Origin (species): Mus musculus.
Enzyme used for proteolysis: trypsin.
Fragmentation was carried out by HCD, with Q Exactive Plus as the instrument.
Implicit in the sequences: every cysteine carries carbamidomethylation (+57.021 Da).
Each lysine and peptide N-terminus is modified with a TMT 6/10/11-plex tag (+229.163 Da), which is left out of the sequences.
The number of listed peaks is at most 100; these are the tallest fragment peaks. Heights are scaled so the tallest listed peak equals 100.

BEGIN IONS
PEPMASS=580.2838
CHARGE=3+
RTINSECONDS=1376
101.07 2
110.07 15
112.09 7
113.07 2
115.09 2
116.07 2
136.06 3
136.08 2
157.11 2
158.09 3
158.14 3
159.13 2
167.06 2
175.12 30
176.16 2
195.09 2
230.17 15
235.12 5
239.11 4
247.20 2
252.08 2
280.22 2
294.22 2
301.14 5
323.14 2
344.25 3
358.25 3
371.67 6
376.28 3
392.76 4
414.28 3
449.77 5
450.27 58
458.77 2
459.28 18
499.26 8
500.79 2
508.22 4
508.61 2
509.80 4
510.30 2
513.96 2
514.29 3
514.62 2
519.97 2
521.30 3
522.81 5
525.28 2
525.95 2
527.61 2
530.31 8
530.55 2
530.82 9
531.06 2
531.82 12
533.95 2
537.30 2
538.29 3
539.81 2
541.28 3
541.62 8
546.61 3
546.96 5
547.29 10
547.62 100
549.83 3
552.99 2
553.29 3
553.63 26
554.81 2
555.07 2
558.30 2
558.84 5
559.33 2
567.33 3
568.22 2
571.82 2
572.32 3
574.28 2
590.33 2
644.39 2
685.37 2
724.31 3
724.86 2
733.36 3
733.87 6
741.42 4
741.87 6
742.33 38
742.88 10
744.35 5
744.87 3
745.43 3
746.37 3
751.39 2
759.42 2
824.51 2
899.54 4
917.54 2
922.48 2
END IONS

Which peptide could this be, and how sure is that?
KQS[Phospho]DPHSMDR - 0.99

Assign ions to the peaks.
175.12 y1 | 508.22 y4 | 323.14 y5++ | 742.33 y6 | 371.67 y6++ | 294.22 b1++ | 358.25 b2++ | 499.26 b4++ | 157.11 y1-H2O | 158.09 y1-NH3 | 392.76 b3-H3PO4++ | 899.54 b4-H3PO4 | 450.27 b4-H3PO4++ | 567.33 b6-H3PO4++ | 733.87 b9-H3PO4++ | 547.62 precursor-H3PO4+++ | 574.28 precursor-H2O+++ | 235.12 int. PH | 568.22 int. PHSMD | 101.07 imm Q | 110.07 imm H | 112.09 imm R-NH3 | 230.17 intact tag

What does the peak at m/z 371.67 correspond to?
The ion y6++ accounts for m/z 371.67: the last 6 residues (PHSMDR), charge 2+.

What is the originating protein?
Electroneutral sodium bicarbonate exchanger 1 (Slc4a8, Q8JZR6), residues 244 to 253.

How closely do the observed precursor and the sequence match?
+1.2 ppm, based on a calculated m/z of 580.2831.

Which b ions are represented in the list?
b1, b2 and b4.